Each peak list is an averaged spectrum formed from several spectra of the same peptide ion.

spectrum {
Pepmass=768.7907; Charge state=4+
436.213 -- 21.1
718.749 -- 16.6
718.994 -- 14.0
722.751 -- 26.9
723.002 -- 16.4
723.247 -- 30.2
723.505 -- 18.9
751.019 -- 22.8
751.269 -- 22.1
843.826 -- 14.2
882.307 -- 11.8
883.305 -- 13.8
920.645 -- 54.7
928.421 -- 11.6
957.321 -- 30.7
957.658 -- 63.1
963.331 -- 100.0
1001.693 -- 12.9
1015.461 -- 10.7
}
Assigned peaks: 436.213 [y4+]; 928.421 [y8+]; 1015.461 [y9+ +S]; 882.307 [y22+++]; 920.645 [y23+++ +D]; 963.331 [y24+++ +Q]; 722.751 [y24++++]; 751.019 [y25++++ +L]; 723.002 [y24++++ iso1]; 723.247 [y24++++ iso2]; 723.505 [y24++++ iso3]; 751.269 [y25++++ iso1]
Proposed peptides:
1. ALQDC(cam)SHDDDDDC(cam)DEEHSYLTDMGTK (confidence 60%)

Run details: Sampled organism(s): Zea mays. The peptide ions were fragmented by CID.